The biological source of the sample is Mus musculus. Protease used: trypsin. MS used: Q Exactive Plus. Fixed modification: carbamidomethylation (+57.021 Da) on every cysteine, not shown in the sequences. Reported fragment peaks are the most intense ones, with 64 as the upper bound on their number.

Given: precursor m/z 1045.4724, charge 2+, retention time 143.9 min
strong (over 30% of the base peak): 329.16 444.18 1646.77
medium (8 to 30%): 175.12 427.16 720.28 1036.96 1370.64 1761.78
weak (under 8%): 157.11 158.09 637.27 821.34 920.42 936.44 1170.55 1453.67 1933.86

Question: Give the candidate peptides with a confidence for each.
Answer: RGDDFETVSFWLSNTCR (confident)

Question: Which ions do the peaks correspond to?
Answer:
m/z 157.11: y1-H2O+
m/z 158.09: y1-NH3+
m/z 175.12: y1+
m/z 329.16: b3+
m/z 427.16: b4-NH3+
m/z 444.18: b4+
m/z 637.27: y5+
m/z 720.28: b6+
m/z 821.34: b7+
m/z 920.42: b8+
m/z 936.44: y7+
m/z 1036.96: prec-NH3++
m/z 1170.55: y9+
m/z 1370.64: y11+
m/z 1453.67: b12+
m/z 1646.77: y13+
m/z 1761.78: y14+
m/z 1933.86: y16+

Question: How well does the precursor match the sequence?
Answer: The calculated m/z equals 1045.4734; accordingly, the error equals -1.0 ppm.

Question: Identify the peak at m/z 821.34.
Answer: For m/z 821.34, the assignment is b7+: the first 7 residues (RGDDFET), charge 1+.